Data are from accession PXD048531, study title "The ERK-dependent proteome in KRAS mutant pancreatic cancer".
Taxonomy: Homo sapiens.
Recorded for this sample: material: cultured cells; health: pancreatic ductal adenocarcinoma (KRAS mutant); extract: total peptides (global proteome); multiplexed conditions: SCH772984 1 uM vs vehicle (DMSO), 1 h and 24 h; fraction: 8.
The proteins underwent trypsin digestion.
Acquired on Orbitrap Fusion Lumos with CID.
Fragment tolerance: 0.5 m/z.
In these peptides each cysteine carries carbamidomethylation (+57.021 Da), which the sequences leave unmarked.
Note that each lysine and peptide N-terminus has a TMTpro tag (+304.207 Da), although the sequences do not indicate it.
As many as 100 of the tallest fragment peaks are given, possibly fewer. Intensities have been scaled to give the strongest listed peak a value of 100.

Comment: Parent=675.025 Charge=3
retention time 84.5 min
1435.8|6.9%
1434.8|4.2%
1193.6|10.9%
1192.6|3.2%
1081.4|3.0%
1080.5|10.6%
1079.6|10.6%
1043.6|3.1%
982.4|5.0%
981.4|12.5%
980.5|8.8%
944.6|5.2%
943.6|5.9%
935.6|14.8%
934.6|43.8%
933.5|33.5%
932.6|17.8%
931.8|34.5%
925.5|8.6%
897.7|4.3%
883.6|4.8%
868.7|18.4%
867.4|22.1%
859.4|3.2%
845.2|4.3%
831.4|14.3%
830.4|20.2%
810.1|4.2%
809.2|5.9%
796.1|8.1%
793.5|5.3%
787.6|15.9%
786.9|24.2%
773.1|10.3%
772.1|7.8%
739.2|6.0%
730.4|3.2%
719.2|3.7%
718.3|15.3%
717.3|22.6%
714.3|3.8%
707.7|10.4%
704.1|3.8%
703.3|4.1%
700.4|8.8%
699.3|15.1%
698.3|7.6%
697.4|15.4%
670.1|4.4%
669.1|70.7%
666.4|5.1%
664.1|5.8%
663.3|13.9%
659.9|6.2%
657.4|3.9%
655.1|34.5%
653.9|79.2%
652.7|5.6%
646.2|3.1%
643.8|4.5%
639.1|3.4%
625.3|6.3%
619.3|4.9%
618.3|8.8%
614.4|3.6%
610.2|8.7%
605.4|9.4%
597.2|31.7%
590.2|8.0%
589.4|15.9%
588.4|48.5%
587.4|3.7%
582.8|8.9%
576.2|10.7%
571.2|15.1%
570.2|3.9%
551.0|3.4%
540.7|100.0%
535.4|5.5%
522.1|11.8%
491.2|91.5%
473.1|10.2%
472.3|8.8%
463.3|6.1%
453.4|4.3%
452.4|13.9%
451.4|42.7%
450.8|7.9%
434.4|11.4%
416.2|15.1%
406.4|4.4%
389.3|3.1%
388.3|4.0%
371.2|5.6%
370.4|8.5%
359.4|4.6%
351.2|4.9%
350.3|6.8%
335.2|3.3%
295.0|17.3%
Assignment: ELAPGSPIASVSFGACR
Reliability: high, 90%
Other possibilities: none close
Modified residues: only the fixed ones | Formula: C82[13C]7H144N22[15N]2O27S | Calculated mass: 2022.0529 Da | Matched intensity: 15% | From protein: DNA oxidative demethylase ALKBH2 (ALKBH2, Q6NS38) | Residues: 177-193
Ions assigned:
  335.2 y2+
  434.4 b1+
  463.3 y4+
  535.4 b8++
  571.2 b9++
  582.8 y11++
  605.4 b10-H2O++
  610.2 y5+
  614.4 b10++
  618.3 b3+
  669.1 precursor-H2O+++
  697.4 y6+
  698.3 y6+ isotope
  703.3 y14++
  707.7 b12++
  845.2 b15++
  859.4 b6+
  883.6 y8+
  925.5 b16++